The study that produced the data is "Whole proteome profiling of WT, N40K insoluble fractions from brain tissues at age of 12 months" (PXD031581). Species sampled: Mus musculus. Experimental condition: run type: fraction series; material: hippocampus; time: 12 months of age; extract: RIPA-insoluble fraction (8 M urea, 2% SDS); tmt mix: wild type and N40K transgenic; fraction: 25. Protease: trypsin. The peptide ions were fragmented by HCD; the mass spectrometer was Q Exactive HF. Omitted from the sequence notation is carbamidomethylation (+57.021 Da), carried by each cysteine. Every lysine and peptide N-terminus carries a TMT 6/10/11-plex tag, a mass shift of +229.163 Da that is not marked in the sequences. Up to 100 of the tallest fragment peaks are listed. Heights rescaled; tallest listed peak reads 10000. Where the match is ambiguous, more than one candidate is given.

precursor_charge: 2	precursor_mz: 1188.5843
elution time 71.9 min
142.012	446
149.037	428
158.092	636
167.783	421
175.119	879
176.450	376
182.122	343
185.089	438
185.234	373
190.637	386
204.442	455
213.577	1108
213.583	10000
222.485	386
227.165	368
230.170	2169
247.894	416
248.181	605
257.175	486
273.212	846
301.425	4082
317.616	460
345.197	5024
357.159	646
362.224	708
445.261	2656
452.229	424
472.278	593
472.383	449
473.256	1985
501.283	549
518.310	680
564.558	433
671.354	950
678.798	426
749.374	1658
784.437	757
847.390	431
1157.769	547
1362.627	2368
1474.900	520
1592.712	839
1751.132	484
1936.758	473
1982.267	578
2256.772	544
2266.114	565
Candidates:
1. DQPTLTEPCVQEACPVFR, probability 90%
Modifications: only the fixed ones | Elemental formula: C99[13C]4H163N26[15N]O33S2 | Monoisotopic mass: 2375.1453 Da | Mass error: +3.7 ppm | Intensity explained: 42% | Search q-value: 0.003 | Species: Mus musculus | Order not fixed by the main ion series: P3-T4, T6-E7, P8-E12, A13-C14, P15-F17
Fragment matches:
345.197 → b1
445.261 → a2
1362.627 → y11
230.170 → cleaved tag
473.256 → b2
749.374 → y6
671.354 → b4
175.119 → y1
1592.712 → y13
784.437 → b5
518.310 → y4
357.159 → int PCV
158.092 → y1-NH3
501.283 → y4-NH3